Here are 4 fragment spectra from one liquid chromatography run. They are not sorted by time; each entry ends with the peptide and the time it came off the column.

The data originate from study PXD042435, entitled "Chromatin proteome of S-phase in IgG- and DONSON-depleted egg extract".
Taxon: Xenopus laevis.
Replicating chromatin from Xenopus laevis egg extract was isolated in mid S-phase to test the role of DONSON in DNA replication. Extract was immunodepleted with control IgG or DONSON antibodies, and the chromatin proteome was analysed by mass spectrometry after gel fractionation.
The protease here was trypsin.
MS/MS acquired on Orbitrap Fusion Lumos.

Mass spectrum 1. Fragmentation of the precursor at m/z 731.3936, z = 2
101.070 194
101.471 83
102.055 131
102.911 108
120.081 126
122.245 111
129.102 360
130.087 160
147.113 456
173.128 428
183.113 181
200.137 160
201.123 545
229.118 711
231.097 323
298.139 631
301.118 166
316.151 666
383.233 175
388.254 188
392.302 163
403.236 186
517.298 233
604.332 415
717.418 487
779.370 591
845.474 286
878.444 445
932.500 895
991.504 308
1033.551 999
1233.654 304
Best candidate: IDSLTSQLSELQK (firm)
Peaks accounted for: 101.070: immonium Q, 102.055: immonium E, 129.102: y1-H2O, 130.087: y1-NH3, 147.113: y1, 201.123: a2, 229.118: b2, 298.139: b3-H2O, 316.151: b3, 388.254: y3, 517.298: y4, 604.332: y5, 717.418: y6, 845.474: y7, 932.500: y8, 1033.551: y9, 1233.654: y11
RT: 22.5 min

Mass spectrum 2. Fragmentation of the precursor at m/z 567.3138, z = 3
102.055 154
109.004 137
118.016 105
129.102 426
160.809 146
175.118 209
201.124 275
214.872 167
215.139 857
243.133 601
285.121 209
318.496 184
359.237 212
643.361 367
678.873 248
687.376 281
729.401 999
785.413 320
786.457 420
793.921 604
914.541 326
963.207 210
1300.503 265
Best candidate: IETAEELKNAEIALR (firm)
Peaks accounted for: 102.055: immonium E, 175.118: y1, 215.139: a2, 243.133: b2, 359.237: y3, 643.361: y11++, 678.873: y12++, 729.401: y13++, 785.413: y14-NH3++, 786.457: y7, 793.921: y14++, 914.541: y8
RT: 21.5 min

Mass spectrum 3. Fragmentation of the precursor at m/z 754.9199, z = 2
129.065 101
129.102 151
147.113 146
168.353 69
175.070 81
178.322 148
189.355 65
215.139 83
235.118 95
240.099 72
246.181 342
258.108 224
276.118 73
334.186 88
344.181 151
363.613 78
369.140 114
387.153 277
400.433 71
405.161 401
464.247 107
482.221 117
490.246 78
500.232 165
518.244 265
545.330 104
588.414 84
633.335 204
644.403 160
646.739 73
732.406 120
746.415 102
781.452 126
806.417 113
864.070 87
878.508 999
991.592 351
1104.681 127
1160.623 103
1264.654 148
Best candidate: SSTEILPHVLADVK (firm)
Peaks accounted for: 129.102: y1-H2O, 147.113: y1, 175.070: b2, 235.118: internal-PH, 246.181: y2, 258.108: b3-H2O, 276.118: b3, 334.186: internal-PHV, 344.181: y3-NH3, 387.153: b4-H2O, 405.161: b4, 500.232: b5-H2O, 518.244: b5, 545.330: y5, 633.335: internal-PHVLAD, 644.403: y6, 781.452: y7, 878.508: y8, 991.592: y9, 1104.681: y10
RT: 22.4 min

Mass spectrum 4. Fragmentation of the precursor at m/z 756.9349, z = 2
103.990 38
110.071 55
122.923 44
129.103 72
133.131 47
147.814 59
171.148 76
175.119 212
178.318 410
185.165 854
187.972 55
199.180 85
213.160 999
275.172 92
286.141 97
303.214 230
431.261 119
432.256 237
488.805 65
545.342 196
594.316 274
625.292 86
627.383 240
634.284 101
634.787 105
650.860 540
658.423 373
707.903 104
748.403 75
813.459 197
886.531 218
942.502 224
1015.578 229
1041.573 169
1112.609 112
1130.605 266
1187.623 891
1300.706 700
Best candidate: VLLGDEEVLLEKR (firm)
Peaks accounted for: 175.119: y1, 185.165: a2, 213.160: b2, 286.141: internal-LGD, 303.214: y2, 432.256: y3, 545.342: y4, 594.316: y10++, 650.860: y11++, 658.423: y5, 886.531: y7, 1015.578: y8, 1130.605: y9, 1187.623: y10, 1300.706: y11
RT: 22.3 min